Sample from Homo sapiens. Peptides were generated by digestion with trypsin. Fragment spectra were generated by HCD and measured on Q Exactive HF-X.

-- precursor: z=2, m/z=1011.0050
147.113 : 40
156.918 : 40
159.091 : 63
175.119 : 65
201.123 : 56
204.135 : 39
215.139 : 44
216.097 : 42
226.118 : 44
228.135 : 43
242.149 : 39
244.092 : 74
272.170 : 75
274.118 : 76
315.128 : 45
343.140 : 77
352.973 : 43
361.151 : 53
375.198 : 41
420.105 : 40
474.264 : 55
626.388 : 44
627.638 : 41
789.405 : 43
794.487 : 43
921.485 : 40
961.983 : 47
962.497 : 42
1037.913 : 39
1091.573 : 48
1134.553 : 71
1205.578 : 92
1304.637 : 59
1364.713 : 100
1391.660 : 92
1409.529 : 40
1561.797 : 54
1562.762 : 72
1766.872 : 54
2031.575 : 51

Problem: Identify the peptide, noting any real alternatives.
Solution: {"SWSVGLSVADMVDSIVNNK": "99%"}

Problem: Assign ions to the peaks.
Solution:
147.11  y1
159.09  imm. W
274.12  b2
343.14  b3-H2O
361.15  b3
375.20  y3
474.26  y4
789.41  y7
1134.55  y10
1205.58  y11
1304.64  y12
1391.66  y13
1561.80  y15